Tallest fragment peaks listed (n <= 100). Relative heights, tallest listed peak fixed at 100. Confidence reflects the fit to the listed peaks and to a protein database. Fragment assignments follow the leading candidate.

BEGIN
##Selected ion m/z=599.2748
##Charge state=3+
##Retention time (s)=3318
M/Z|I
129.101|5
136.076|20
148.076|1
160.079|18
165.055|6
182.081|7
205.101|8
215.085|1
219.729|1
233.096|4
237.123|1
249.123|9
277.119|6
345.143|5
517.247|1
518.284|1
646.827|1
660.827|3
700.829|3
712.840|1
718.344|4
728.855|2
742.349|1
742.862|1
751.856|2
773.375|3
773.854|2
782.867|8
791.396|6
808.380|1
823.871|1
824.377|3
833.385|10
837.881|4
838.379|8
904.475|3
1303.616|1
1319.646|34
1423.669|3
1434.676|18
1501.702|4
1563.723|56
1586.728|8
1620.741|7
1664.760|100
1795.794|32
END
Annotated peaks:
182.081: y1 +Y
345.143: y2 +Y
1319.646: y10
1434.676: y11 +D
1563.723: y12 +E
1664.760: y13 +T
233.096: b2 +MT
773.854: y12-NH3++
823.871: y13-H2O++
824.377: y13-NH3++
215.085: b2-H2O
205.101: a2
136.076: Imm-Y
Proposed sequence: MTEDSQRNFRSVYY 90%
Mass error: +1.7 ppm
Share of listed intensity explained: 61%
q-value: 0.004
From protein: TBC1 domain family member 7 (TBC1D7, Q9P0N9)
Precursor neutral mass: 1794.803 Da

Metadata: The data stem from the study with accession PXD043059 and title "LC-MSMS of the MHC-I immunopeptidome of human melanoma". The biological material was derived from Homo sapiens. The peptides went into the measurement without being digested by a protease. Spectra were acquired on orbitrap.